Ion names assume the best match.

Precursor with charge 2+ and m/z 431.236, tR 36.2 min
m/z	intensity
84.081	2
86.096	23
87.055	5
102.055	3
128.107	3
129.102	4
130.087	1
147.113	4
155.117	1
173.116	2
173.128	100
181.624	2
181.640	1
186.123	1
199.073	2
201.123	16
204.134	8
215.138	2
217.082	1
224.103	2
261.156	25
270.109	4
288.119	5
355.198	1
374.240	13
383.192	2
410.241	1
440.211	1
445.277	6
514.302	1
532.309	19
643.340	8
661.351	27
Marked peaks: 147.113 y1; 204.134 y2; 261.156 y3; 374.240 y4; 445.277 y5; 532.309 y6; 661.351 y7; 201.123 b2; 129.102 y1-H2O; 130.087 y1-NH3; 186.123 y2-H2O; 514.302 y6-H2O; 643.340 y7-H2O; 173.128 a2; 199.073 ES-H2O internal; 217.082 ES internal; 270.109 ESA-H2O internal; 288.119 ESA internal; 84.081 imm. K-NH3; 86.096 imm. L/I; 102.055 imm. E
Assignment: SLESALGGK, fairly confident
Formula: C36H64N10O14
Precursor neutral mass: 860.457 Da
Order taken from the database: S1-L2

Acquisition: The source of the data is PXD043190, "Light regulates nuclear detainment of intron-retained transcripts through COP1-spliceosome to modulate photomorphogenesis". The analysed material came from Arabidopsis thaliana. Sample details: genotype: DCS2 overexpression (YFP tag); treatment: immunoprecipitation bait DCS2 (YFP tag). Enzyme: trypsin. Fragmentation: HCD; instrument: Orbitrap Fusion.